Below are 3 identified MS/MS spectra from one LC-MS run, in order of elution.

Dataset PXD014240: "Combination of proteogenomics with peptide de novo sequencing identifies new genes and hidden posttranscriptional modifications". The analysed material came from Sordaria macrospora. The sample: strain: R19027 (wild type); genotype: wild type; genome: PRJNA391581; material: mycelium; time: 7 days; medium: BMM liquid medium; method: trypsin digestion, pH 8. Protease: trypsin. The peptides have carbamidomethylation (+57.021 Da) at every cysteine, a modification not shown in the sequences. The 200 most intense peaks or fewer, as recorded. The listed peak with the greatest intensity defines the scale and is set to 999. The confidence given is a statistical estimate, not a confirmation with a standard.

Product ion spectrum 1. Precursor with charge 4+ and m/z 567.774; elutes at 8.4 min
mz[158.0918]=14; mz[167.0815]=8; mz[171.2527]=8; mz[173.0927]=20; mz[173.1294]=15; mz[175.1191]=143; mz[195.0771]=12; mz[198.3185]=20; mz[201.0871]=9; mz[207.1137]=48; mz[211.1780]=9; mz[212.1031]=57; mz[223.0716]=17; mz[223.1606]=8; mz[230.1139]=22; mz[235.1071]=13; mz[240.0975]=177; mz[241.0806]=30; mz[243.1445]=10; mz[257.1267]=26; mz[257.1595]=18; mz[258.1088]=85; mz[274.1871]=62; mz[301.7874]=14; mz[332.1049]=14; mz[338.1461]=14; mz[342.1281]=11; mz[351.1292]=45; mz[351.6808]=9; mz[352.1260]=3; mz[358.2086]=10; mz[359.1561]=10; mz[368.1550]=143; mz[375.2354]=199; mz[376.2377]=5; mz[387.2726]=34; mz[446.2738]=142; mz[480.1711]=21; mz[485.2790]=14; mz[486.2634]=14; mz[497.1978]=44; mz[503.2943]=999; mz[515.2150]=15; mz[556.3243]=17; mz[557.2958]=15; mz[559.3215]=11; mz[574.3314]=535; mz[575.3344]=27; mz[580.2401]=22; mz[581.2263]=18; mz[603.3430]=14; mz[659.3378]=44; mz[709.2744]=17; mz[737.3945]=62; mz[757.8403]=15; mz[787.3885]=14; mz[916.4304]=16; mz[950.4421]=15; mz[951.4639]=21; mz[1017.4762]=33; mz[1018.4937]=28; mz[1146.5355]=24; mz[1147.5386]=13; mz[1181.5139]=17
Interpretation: EQQETEQKKTDDAYAGATVR
Conf.: 90%
Theoretical neutral mass: 2267.0666 Da | Explained intensity: 82%
Interpreted peaks: 503.29 is y5, 574.33 is y6, 375.24 is y3, 240.10 is b2-H2O, 368.16 is b3-H2O, 175.12 is y1, 446.27 is y4, 258.11 is b2, 274.19 is y2, 737.39 is y7, 207.11 is AY-CO internal, 497.20 is b4-H2O, 241.08 is b2-NH3, 575.33 is y6 13C, 257.13 is QQ internal, 230.11 is a2, 173.09 is AT internal, 257.16 is y2-NH3, 556.32 is y6-H2O, 515.22 is b4, 757.84 is b13-NH3 2+, 486.26 is y5-NH3, 158.09 is y1-NH3, 485.28 is y5-H2O, 235.11 is AY internal, 243.14 is y5-H2O 2+, 358.21 is y3-NH3, 359.16 is QET internal, 376.24 is y3 13C

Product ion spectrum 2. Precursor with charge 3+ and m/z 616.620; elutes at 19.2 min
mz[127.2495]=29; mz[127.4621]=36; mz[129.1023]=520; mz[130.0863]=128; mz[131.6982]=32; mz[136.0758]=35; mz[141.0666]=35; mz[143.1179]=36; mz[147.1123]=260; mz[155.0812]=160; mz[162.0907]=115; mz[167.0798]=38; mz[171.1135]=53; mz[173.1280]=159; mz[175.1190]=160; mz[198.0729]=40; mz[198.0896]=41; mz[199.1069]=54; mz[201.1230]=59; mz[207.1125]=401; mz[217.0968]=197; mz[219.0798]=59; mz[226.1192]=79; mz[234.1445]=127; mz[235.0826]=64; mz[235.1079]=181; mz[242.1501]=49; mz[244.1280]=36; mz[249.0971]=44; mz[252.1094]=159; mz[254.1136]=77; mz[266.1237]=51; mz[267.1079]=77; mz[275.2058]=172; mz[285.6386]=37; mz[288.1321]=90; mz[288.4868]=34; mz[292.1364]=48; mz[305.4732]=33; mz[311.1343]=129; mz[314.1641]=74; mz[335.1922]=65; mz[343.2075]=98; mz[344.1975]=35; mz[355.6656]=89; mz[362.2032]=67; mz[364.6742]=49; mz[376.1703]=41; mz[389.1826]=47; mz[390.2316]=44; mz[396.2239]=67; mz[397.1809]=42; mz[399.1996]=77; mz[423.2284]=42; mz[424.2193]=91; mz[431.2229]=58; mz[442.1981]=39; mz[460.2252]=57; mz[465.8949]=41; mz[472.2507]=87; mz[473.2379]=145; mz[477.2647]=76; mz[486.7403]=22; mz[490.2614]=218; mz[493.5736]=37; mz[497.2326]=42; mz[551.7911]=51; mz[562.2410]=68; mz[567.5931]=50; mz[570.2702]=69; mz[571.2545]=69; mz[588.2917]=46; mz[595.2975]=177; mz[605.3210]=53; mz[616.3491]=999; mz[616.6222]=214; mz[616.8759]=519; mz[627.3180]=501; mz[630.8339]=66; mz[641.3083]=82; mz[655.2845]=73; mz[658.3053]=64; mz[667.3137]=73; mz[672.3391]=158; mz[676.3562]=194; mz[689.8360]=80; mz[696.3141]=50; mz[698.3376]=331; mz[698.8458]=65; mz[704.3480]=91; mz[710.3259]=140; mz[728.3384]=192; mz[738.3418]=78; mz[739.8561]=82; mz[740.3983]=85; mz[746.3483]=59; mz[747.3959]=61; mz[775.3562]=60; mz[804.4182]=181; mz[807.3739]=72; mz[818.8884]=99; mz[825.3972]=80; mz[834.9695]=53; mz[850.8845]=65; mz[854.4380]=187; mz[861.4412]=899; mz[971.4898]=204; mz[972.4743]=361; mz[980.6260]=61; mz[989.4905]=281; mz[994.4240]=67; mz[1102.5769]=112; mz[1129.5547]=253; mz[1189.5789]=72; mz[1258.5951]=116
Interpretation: FSAM[Oxidation]HEFQNLHQQSK
Conf.: 99%
Theoretical neutral mass: 1846.8421 Da | Explained intensity: 35%
Interpreted peaks: 129.10 is y1-H2O, 627.32 is y5, 207.11 is a2, 698.34 is y11 2+, 147.11 is y1, 1129.55 is y9, 490.26 is y4, 616.62 is prec 3+, 217.10 is b2-H2O, 854.44 is y7, 235.11 is b2, 473.24 is y4-NH3, 130.09 is y1-NH3, 234.14 is y2, 1258.60 is y10, 818.89 is y14-CH4SO 2+, 288.13 is b3-H2O, 472.25 is y4-H2O, 740.40 is y6, 689.84 is y11-NH3 2+, 314.16 is y5 2+, 655.28 is b6-CH4SO, 807.37 is y13 2+, 362.20 is y3, 994.42 is b8, 850.88 is y14 2+, 698.85 is y11 2+ 13C, 567.59 is y14 3+, 389.18 is b4-CH4SO, 344.20 is y3-H2O
Probable second peptide in the scan: QAAGLM[Oxidation]ASLQGGAAQSDKK (3+, m/z 616.65): 275.21 is y2, 390.23 is y3, 477.26 is y4, 605.32 is y5, 676.36 is y6, 746.35 is b8, 747.40 is y7, 804.42 is y8, 861.44 is y9, 989.49 is y10, 1102.58 is y11

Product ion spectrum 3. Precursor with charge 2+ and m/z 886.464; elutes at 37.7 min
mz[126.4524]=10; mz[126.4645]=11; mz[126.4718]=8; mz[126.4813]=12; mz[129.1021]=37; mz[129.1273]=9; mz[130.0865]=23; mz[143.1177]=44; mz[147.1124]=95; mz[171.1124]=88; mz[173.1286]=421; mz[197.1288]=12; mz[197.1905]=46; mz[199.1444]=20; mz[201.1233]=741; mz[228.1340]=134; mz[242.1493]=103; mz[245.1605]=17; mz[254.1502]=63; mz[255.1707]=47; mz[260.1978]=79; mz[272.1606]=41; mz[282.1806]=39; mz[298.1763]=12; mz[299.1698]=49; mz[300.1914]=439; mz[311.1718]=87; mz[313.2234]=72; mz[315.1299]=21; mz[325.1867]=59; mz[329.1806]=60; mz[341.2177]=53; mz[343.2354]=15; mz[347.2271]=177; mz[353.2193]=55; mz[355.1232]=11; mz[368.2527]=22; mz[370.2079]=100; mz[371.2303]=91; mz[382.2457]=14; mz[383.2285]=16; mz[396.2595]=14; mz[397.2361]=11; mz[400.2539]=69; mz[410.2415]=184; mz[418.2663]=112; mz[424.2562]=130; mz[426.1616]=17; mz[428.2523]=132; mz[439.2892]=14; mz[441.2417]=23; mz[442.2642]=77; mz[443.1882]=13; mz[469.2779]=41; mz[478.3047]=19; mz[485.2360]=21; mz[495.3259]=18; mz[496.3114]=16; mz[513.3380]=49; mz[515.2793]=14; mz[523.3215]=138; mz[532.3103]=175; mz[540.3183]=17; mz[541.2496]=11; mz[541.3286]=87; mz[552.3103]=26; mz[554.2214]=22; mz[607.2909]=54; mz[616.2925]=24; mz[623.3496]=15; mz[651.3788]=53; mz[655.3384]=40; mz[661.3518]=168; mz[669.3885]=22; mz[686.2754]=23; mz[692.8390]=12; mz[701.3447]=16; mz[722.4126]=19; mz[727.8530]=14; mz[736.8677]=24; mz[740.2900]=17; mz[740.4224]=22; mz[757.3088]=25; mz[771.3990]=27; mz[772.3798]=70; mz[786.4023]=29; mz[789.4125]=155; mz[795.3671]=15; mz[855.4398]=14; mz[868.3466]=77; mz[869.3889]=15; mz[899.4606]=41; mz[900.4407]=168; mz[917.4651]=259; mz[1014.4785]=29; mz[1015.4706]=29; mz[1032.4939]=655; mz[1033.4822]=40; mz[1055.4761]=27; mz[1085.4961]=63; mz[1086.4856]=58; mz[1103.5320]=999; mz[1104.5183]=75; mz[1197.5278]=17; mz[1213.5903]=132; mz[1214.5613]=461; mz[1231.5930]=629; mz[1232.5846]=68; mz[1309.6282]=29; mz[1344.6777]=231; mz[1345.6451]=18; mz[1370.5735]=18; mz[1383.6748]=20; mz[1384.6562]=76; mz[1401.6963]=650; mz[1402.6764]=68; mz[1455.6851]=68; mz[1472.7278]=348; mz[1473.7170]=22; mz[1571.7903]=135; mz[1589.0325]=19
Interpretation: TVVAGLQADQQENASLK
Conf.: 99%
Theoretical neutral mass: 1770.9112 Da | Explained intensity: 85%
Interpreted peaks: 1103.53 is y10, 201.12 is b2, 1032.49 is y9, 1401.70 is y13, 1231.59 is y11, 1214.56 is y11-NH3, 300.19 is b3, 173.13 is a2, 1472.73 is y14, 917.47 is y8, 1344.68 is y12, 410.24 is b5-H2O, 347.23 is y3, 532.31 is y5, 900.44 is y8-NH3, 661.35 is y6, 789.41 is y7, 523.32 is b6-H2O, 1571.79 is y15, 228.13 is VAG internal, 1213.59 is y11-H2O, 428.25 is b5, 418.27 is y4, 242.15 is LQ internal, 370.21 is AGLQ internal, 147.11 is y1, 371.23 is b4, 171.11 is VA internal, 541.33 is b6, 260.20 is y2, 1384.66 is y13-NH3, 772.38 is y7-NH3, 400.25 is y4-H2O, 1455.69 is y14-NH3, 254.15 is ASL-H2O internal, 1086.49 is y10-NH3, 353.22 is b4-H2O, 607.29 is y11-H2O 2+, 651.38 is b7-H2O, 341.22 is VAGL internal, 299.17 is GLQ internal, 513.34 is a6, 143.12 is VA-CO internal, 272.16 is ASL internal, 899.46 is y8-H2O, 282.18 is b3-H2O, 129.10 is y1-H2O, 1015.47 is y9-NH3, 1014.48 is y9-H2O, 786.40 is y15 2+, 771.40 is y7-H2O, 616.29 is y11 2+, 736.87 is y14 2+, 130.09 is y1-NH3, 669.39 is b7, 740.42 is b8, 315.13 is QAD internal, 1383.67 is y13-H2O, 199.14 is VV internal, 722.41 is b8-H2O, 701.34 is y13 2+, 343.24 is a4, 727.85 is y14-H2O 2+, 515.28 is y5-NH3, 855.44 is b9, 443.19 is QADQ internal, 692.84 is y13-NH3 2+